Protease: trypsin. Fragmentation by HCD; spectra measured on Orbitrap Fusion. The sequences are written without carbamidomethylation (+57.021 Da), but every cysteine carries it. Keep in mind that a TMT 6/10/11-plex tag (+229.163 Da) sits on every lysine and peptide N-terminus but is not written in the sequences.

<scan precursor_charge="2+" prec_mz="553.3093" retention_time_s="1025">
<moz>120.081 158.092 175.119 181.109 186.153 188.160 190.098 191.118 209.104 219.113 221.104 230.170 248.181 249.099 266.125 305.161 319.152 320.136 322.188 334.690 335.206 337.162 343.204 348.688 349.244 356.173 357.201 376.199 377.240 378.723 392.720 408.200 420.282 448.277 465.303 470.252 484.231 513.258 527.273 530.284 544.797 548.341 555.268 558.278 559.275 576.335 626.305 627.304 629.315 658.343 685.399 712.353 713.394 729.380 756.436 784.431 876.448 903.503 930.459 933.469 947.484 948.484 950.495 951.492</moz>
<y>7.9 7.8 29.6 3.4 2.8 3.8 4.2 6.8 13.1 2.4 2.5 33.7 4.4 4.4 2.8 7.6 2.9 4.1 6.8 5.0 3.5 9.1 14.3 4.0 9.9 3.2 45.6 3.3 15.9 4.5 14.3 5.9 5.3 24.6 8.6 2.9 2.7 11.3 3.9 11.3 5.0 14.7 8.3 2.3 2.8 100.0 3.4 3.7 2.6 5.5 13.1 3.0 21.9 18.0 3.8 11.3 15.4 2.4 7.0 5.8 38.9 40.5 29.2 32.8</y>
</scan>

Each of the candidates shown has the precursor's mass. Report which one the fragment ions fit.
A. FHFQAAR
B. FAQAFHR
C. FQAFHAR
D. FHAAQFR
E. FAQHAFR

E. Matched b and y ions: 3 for A, 7 for B, 5 for C, 6 for D and 12 for E.

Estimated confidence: very strong, 98%
Peaks accounted for: b3 576.335 | b4²⁺ 357.201 | tag ion 230.170 | y1 175.119 | b2 448.277 | b4 713.394 | y6 729.380 | b1 377.240 | a3 548.341 | b5²⁺ 392.720 | int. HA 209.104 | a4 685.399 | y4 530.284 | b5 784.431 | y4-NH3 513.258 | a1 349.244 | int. AQH 337.162 | imm F 120.081 | y1-NH3 158.092 | y2-NH3 305.161 | int. AF-CO 191.118 | y2 322.188 | int. AQHA 408.200 | y5 658.343 | a2 420.282 | precursor-NH3²⁺ 544.797 | b4-NH3²⁺ 348.688 | a5 756.436 | int. HA-CO 181.109 | y3-NH3 376.199 | int. HAF 356.173 | y6-NH3 712.353 | int. QH 266.125 | int. QHAF 484.231 | int. AF 219.113